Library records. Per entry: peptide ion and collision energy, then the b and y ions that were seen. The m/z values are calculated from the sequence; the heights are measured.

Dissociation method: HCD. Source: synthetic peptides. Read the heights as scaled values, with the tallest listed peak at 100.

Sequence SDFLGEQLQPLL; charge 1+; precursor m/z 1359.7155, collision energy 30
245.186 16 y2
342.239 52 y3
350.135 100 b3
463.219 24 b4
470.297 19 y4
520.240 30 b5
649.283 78 b6
777.341 86 b7
890.425 98 b8

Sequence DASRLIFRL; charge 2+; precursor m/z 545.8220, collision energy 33
187.071 10 b2
430.204 6 b4
435.271 10 y3
480.275 23 b8^2+
488.309 100 y8^2+
543.289 3 b5
548.355 16 y4
656.373 13 b6
661.440 13 y5
803.441 6 b7

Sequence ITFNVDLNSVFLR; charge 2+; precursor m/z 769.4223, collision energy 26
175.119 6 y1
215.139 18 b2
288.203 6 y2
362.207 1 b3
435.271 19 y3
476.250 11 b4
534.340 6 y4
575.319 14 b5
588.822 3 y10^2+
621.372 14 y5
662.356 16 y11^2+
690.346 5 b6
712.880 5 y12^2+
735.415 30 y6
803.430 2 b7
848.499 23 y7
917.473 1 b8
963.526 100 y8
1062.594 31 y9
1176.637 31 y10
1323.706 21 y11
1424.753 3 y12

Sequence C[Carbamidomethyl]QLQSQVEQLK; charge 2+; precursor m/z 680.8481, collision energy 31
147.113 11 y1
260.197 13 y2
289.096 100 b2
388.255 13 y3
402.181 38 b3
517.298 24 y4
530.239 8 b4
616.366 15 y5
617.271 1 b5
744.425 11 y6
745.330 3 b6
831.457 73 y7
844.398 2 b7
959.516 46 y8
1072.600 65 y9

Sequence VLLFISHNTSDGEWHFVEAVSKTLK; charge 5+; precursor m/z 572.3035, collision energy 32
147.113 42 y1
213.160 100 b2
260.197 14 y2
326.244 8 b3
361.245 11 y3
482.270 8 y12^3+
576.372 33 y5
629.861 25 y11^2+
675.440 14 y6
722.901 17 y12^2+
729.027 22 y19^3+
746.477 14 y7
758.038 42 y20^3+
790.390 17 b21^3+
795.733 33 y21^3+
815.933 28 y14^2+
844.755 39 y22^3+
873.446 11 y15^2+
875.520 19 y8
882.450 11 y23^3+
916.963 14 y16^2+
967.486 14 y17^2+
974.588 19 y9
1024.508 17 y18^2+
1121.656 22 y10
1258.715 6 y11

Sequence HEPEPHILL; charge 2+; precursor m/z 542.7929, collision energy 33
132.102 1 y1
245.186 5 y2
267.109 43 b2
364.162 100 b3
420.704 22 b7^2+
477.246 6 b8^2+
493.204 13 b4
495.329 2 y4
590.257 14 b5
592.382 14 y5
727.316 21 b6
818.477 11 y7
840.400 3 b7

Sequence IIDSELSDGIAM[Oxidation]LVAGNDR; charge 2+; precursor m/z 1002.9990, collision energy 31
175.119 30 y1
227.175 27 b2
290.146 11 y2
342.202 25 b3
404.189 7 y3
429.234 11 b4
461.210 54 y4
532.247 100 y5
558.277 38 b5
631.316 39 y6
671.361 10 b6
744.400 32 y7
873.420 5 b8
891.435 22 y8
930.441 11 b9
962.472 64 y9
1043.526 7 b10
1075.556 11 y10
1114.563 5 b11
1132.578 36 y11
1247.605 29 y12
1261.598 3 b12
1334.637 60 y13
1447.721 24 y14
1576.764 6 y15
1663.796 6 y16
1715.852 6 b17
1778.823 11 y17